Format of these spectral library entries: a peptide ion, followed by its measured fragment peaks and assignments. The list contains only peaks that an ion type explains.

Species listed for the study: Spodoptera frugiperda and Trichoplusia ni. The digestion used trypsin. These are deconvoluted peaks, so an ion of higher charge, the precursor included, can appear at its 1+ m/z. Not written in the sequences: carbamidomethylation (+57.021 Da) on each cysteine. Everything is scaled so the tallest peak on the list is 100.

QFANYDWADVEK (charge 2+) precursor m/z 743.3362
<peaks>
pico m/z 120.081, int. 75 "immonium F"
pico m/z 129.102, int. 84 "y1-H2O"
pico m/z 130.086, int. 58 "y1-NH3"
pico m/z 136.076, int. 41 "immonium Y"
pico m/z 147.113, int. 90 "y1"
pico m/z 159.092, int. 48 "immonium W"
pico m/z 248.139, int. 100 "a2"
pico m/z 258.123, int. 41 "b2-H2O"
pico m/z 258.146, int. 64 "y2-H2O"
pico m/z 276.156, int. 49 "y2"
pico m/z 330.143, int. 42 "b3-NH3"
pico m/z 347.171, int. 27 "b3"
pico m/z 373.150, int. 33 "int DWA"
pico m/z 375.224, int. 53 "y3"
pico m/z 464.175, int. 19 "int ANYD"
pico m/z 488.178, int. 23 "int DWAD"
pico m/z 490.252, int. 51 "y4"
pico m/z 561.291, int. 49 "y5"
pico m/z 721.292, int. 43 "b6-H2O"
pico m/z 747.368, int. 57 "y6"
pico m/z 862.393, int. 43 "y7"
pico m/z 1025.455, int. 26 "y8"
pico m/z 1093.433, int. 40 "b9-H2O"
pico m/z 1210.541, int. 25 "y10"
</peaks>
Probability: 0.99

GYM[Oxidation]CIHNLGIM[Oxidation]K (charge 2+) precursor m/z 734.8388
<peaks>
pico m/z 110.072, int. 95 "immonium H"
pico m/z 129.102, int. 100 "y1-H2O"
pico m/z 130.087, int. 40 "y1-NH3"
pico m/z 136.076, int. 73 "immonium Y"
pico m/z 147.113, int. 84 "y1"
pico m/z 193.097, int. 77 "a2"
pico m/z 221.092, int. 41 "b2"
pico m/z 230.150, int. 57 "y2-CH4SO"
pico m/z 294.148, int. 56 "y2"
pico m/z 368.126, int. 17 "b3"
pico m/z 400.257, int. 22 "y4-CH4SO"
pico m/z 464.255, int. 18 "y4"
pico m/z 627.385, int. 23 "y6-CH4SO"
pico m/z 764.442, int. 44 "y7-CH4SO"
pico m/z 998.446, int. 23 "b9-CH4SO"
pico m/z 1037.563, int. 24 "y9-CH4SO"
pico m/z 1062.455, int. 19 "b9"
</peaks>
Probability: 0.99

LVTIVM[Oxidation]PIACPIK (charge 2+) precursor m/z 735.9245
<peaks>
pico m/z 129.102, int. 12 "y1-H2O"
pico m/z 130.086, int. 7 "y1-NH3"
pico m/z 147.113, int. 16 "y1"
pico m/z 183.113, int. 4 "int VT-H2O"
pico m/z 183.149, int. 16 "int PI-CO"
pico m/z 185.165, int. 61 "a2"
pico m/z 187.144, int. 38 "int TI-CO"
pico m/z 197.129, int. 4 "int TI-H2O"
pico m/z 201.123, int. 8 "int VT"
pico m/z 211.144, int. 9 "int PI"
pico m/z 213.160, int. 52 "b2"
pico m/z 215.139, int. 25 "int TI"
pico m/z 247.111, int. 16 "int VM[Oxidation]"
pico m/z 282.181, int. 8 "int PIA"
pico m/z 296.197, int. 52 "b3-H2O"
pico m/z 314.207, int. 53 "b3"
pico m/z 357.249, int. 32 "y3"
pico m/z 358.181, int. 3 "int M[Oxidation]PI"
pico m/z 360.194, int. 9 "int IVM[Oxidation]"
pico m/z 371.175, int. 7 "int CPI"
pico m/z 399.297, int. 5 "a4"
pico m/z 409.281, int. 15 "b4-H2O"
pico m/z 413.275, int. 3 "int VTIV"
pico m/z 427.292, int. 6 "b4"
pico m/z 442.212, int. 12 "int PIAC"
pico m/z 461.244, int. 6 "int TIVM[Oxidation]"
pico m/z 500.257, int. 3 "y4-NH3"
pico m/z 517.281, int. 20 "y4"
pico m/z 588.318, int. 21 "y5"
pico m/z 652.350, int. 6 "int PIACPI"
pico m/z 701.401, int. 4 "y6"
pico m/z 798.454, int. 100 "y7"
pico m/z 881.491, int. 32 "y8-CH4SO"
pico m/z 945.489, int. 27 "y8"
pico m/z 980.560, int. 37 "y9-CH4SO"
pico m/z 1044.558, int. 17 "y9"
pico m/z 1093.645, int. 8 "y10-CH4SO"
pico m/z 1157.639, int. 3 "y10"
pico m/z 1194.692, int. 17 "y11-CH4SO"
pico m/z 1258.688, int. 7 "y11"
</peaks>
Probability: 0.99